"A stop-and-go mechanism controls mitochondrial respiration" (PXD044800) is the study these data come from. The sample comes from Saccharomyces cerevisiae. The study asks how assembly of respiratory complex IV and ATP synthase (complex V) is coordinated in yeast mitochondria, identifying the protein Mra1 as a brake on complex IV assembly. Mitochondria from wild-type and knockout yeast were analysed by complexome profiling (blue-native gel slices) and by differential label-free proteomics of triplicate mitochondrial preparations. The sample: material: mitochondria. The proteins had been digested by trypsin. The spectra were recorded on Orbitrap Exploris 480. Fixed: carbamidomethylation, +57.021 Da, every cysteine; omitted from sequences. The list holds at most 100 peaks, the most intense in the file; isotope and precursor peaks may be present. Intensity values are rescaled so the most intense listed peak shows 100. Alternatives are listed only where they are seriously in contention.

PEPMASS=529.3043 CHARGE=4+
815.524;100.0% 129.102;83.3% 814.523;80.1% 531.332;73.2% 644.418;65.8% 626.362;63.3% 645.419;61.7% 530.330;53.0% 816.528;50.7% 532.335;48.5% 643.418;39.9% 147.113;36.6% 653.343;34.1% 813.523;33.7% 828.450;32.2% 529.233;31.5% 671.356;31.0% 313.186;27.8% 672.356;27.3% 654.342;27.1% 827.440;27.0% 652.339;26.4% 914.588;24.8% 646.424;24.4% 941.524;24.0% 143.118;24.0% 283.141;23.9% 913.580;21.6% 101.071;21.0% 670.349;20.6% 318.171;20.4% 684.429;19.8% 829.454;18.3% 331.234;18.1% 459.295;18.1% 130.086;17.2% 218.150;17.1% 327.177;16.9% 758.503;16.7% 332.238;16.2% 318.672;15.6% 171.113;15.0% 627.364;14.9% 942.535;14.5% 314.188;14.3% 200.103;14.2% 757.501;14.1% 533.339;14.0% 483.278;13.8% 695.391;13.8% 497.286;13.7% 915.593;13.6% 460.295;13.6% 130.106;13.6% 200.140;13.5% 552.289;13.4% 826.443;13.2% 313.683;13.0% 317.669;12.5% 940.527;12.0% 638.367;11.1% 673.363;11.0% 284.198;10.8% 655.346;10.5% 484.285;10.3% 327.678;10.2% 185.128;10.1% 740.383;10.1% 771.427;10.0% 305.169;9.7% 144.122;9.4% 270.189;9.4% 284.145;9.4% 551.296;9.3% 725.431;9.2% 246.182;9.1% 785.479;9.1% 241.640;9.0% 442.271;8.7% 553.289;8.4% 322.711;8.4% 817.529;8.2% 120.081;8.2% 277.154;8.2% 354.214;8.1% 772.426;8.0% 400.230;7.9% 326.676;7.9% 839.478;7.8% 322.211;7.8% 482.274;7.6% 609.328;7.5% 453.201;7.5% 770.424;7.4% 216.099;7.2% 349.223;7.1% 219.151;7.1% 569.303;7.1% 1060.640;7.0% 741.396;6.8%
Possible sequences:
1. IRLQDVNSQFKTPIEVVK, 0.99
PTMs: none; Elemental formula: C95H160N26O28; Theoretical neutral mass: 2113.1895 Da; Intensity explained: 22%; Bonds covered: 10 of 17; Protein match: Mitochondrial 2-oxodicarboxylate carrier 1 (ODC1, Q03028); Position in protein: 148-165; Observed mass: 2113.188 Da; Order not shown by the fragments: I1-R2, L3-D5, S8-Q9, P13-V16
Peak assignments: 101.07 -> immonium Q, 120.08 -> immonium F, 129.10 -> y1-H2O, 130.09 -> y1-NH3, 130.11 -> y1-H2O iso1, 147.11 -> y1, 246.18 -> y2, 270.19 -> b2, 305.17 -> b5-NH3^2, 313.68 -> b5^2, 354.21 -> y9^3, 609.33 -> b5-NH3, 626.36 -> b5, 627.36 -> b5 iso1, 638.37 -> y11^2, 684.43 -> y6, 695.39 -> y12^2, 725.43 -> b6, 785.48 -> y7, 839.48 -> b7, 913.58 -> y8, 914.59 -> y8 iso1, 915.59 -> y8 iso2, 1060.64 -> y9
Looks chimeric with: KAPGQSTVGLLAQLAK (3+), giving 200.14 -> b2, 218.15 -> y2, 331.23 -> y3, 459.30 -> y4, 482.27 -> b5, 530.33 -> y5, 569.30 -> b6, 643.42 -> y6, 670.35 -> b7, 813.52 -> y8, 826.44 -> b9